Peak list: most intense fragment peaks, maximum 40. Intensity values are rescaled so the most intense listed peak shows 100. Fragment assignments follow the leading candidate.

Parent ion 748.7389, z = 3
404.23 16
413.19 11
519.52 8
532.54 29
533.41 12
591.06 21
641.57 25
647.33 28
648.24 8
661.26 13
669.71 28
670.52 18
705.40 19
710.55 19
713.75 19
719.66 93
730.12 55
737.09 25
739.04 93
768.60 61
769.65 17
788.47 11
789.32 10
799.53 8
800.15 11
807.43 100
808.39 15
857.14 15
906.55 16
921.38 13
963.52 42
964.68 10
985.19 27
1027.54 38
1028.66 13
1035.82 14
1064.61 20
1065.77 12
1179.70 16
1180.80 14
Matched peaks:
  404.23 y3 +QTR
  532.54 y4 +Q
  647.33 y5 +D
  807.43 y6 +C(cam)
  906.55 y7 +V
  963.52 y8 +G
  1064.61 y9 +T
  1179.70 y10 +D
  739.04 y13^2 +PSI
  788.47 y14^2 +V
  669.71 b6
  768.60 b7 +V
  719.66 b14^2
  799.53 b15^2 +C(cam)
  857.14 b16^2 +D
  921.38 b17^2 +Q
  985.19 b18^2 +Q
  1035.82 b19^2 +T
  730.12 y13-H2O^2
  710.55 b14-H2O^2
  641.57 b12^2 or a6
  648.24 y5+i
  769.65 b7+i
  808.39 y6+i
  964.68 y8+i
Proposed sequence: KKLISVVPSIDTGVC(cam)DQQTR
Match probability: 99%
PTMs: carbamidomethylation on C15 | Chemical formula: C95H166N28O32S | Explained intensity: 76% | Order not fixed by the main ion series: K1-V6, P8-I10

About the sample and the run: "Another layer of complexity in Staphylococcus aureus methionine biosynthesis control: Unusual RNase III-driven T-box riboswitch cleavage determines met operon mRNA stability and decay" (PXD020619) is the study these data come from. In terms of species, the sample is from Staphylococcus aureus subsp. aureus str. Newman. Sample conditions: strain: Newman; material: cells; medium: chemically defined medium without methionine; treatment: methionine addition after methionine deprivation; dose: 10 mM methionine. Digestion of the proteins employed trypsin. Low-resolution MS/MS; allow 0.5 m/z on fragment masses.